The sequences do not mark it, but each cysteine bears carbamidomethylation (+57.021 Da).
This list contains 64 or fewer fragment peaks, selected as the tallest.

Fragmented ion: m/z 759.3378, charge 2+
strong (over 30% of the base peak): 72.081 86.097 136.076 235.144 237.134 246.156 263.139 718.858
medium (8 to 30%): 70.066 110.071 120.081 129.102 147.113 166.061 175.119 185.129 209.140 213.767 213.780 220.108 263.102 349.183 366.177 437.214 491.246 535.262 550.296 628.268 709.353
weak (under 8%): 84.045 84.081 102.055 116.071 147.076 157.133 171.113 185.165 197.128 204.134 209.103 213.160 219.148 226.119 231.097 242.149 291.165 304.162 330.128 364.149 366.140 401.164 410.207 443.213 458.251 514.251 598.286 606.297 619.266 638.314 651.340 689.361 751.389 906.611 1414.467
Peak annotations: 175.119 y1 | 349.183 y3 | 535.262 y4 | 606.297 y5 | 628.268 y11^2 | 263.139 b2 | 410.207 b3 | 619.266 y11-18^2 | 235.144 a2 | 364.149 int FDT | 72.081 imm(V) | 120.081 imm(F) | 136.076 imm(Y)
Suggested sequence: YVFDTDGNAWSSR
Match probability: 0.99
Formula: C67H92N18O23
Monoisotopic mass: 1516.6583 Da
Mass error: +1.8 ppm
Matched intensity: 35%
Cleavages seen: 6 of 12
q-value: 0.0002
Protein: Beta-1,2-xylosyltransferase 1 (CNAG_05148, J9VJM8)
Protein positions: 547-559
Taxon: Cryptococcus neoformans
Measured neutral mass: 1516.661 Da
Residues the ladder does not order: Y1-V2, D4-N8

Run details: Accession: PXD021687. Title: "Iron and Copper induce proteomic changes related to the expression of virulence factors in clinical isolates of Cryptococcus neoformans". The sample is from Cryptococcus neoformans VNI. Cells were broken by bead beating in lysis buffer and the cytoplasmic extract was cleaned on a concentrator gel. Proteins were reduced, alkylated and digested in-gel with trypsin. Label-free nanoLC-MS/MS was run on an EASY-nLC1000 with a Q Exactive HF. Sample conditions: strain: clinical isolate 2807 (VNI); material: cytoplasmic protein extract of yeast cells; medium: minimal medium. Digestion of the proteins employed trypsin. The experiment used Q Exactive HF as its mass spectrometer.